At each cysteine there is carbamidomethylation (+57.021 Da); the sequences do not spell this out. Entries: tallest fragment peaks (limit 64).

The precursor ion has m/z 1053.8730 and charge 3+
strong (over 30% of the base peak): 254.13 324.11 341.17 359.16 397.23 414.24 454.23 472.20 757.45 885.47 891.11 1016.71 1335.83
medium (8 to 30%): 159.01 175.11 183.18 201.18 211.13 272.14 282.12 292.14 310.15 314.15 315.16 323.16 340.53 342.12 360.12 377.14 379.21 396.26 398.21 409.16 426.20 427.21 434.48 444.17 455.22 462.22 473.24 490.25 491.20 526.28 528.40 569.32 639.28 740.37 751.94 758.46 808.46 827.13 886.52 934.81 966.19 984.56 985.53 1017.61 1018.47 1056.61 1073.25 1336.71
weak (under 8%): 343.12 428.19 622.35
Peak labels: y1 +R (175.11), y7 (757.45), y7^2 (379.21), y8 +Q (885.47), y9 +V (984.56), y10^2 +A (528.40), y16^2 (827.13), y18^2 +YD (966.19), y19^2 +T (1016.71), y20^2 +I (1073.25), y25^2 (1335.83), y25^3 (891.11), y26^3 +M (934.81), b2 +GT (159.01), b3 +L (272.14), b4 +S (359.16), b5 +M (490.25), y7-NH3 (740.37), b3-H2O (254.13), b4-H2O (341.17), b5-H2O (472.20), b6-H2O (569.32), a5 (462.22), b4 isotope (360.12), b5-H2O isotope (473.24), b5 isotope (491.20), y7 isotope (758.46), y9 isotope (985.53)
Hits:
* GTLSMPLADEITYDVQADAIAVQPANATKR (prob. 90%)
Molecular formula: C136H223N37O47S | Share of listed intensity explained: 58% | Bond coverage: 13 of 29 | Neutral mass: 3158.597 Da | Order not shown by the fragments: G1-T2, P6-E10, Y13-D14, V15-I20, P24-K29

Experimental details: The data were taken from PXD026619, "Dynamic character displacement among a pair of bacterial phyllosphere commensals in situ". Organisms in this study: Rhizobium sp. Leaf68 and Sphingomonas sp. Leaf257. Two leaf commensal bacteria, Sphingomonas Leaf257 and Rhizobium Leaf68, were recovered from Arabidopsis phyllosphere after mono- or co-colonization and their proteomes compared. Growth on agar served as a reference to in planta conditions. The aim was to test whether co-occurrence shifts proteome allocation. Proteins were digested with trypsin. Spectra were acquired by HCD fragmentation; the instrument was Orbitrap Fusion. Fragment tolerance: 0.5 m/z.